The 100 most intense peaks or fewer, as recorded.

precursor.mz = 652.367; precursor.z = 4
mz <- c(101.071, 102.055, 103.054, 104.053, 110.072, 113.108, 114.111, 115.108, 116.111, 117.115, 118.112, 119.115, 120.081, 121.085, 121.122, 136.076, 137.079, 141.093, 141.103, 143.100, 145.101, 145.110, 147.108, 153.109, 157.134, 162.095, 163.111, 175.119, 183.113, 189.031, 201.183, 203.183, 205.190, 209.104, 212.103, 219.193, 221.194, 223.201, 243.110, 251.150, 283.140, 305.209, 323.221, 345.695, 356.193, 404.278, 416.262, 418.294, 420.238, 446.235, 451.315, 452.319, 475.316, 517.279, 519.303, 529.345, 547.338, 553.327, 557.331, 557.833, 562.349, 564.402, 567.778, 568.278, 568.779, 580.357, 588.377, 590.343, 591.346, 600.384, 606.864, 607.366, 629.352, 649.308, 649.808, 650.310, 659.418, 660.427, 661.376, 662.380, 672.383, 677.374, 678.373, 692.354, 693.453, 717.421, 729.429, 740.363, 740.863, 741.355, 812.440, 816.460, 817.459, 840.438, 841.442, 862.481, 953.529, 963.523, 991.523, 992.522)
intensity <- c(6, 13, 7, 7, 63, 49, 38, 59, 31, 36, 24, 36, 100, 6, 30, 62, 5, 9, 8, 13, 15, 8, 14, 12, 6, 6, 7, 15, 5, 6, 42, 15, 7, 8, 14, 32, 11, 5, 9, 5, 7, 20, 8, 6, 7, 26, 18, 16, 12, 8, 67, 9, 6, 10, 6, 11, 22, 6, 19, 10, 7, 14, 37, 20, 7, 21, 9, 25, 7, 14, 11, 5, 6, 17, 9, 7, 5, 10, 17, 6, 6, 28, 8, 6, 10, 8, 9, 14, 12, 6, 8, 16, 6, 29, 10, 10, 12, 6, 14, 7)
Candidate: [+304.2054]-DVTGYIVGANIETYLLEK[+304.2054]
Confidence: 90%
Modified residues: an iTRAQ 8-plex tag on the N-terminus and an iTRAQ 8-plex tag on K18
Molecular formula: C105[13C]14H192N26[15N]2O36
Matched intensity: 40%
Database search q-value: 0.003
Precursor neutral mass: 2605.439 Da
Order taken from the database: T3-G4, V7-L15
What each peak is:
102.055  Imm-E
113.108  reporter ion
114.111  reporter ion
115.108  reporter ion
116.111  reporter ion
117.115  reporter ion
118.112  reporter ion
119.115  reporter ion
121.122  reporter ion
136.076  Imm-Y
137.079  Imm-Y M+1
243.110  int. GAN
305.209  intact tag
356.193  int. GANI
420.238  b1
451.315  y1
452.319  y1 M+1
519.303  b2
562.349  y2-H2O
580.357  y2
677.374  b4
678.373  b4 M+1
693.453  y3
812.440  a5
840.438  b5
841.442  b5 M+1
953.529  b6

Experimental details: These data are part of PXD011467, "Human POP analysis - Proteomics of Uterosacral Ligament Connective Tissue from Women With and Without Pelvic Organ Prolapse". The biological source of the sample is Homo sapiens. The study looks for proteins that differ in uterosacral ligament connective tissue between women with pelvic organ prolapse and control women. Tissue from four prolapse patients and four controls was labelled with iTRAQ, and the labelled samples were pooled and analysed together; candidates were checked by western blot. Sample conditions: material: uterosacral ligament connective tissue. Digest: trypsin. The instrument used was Q Exactive.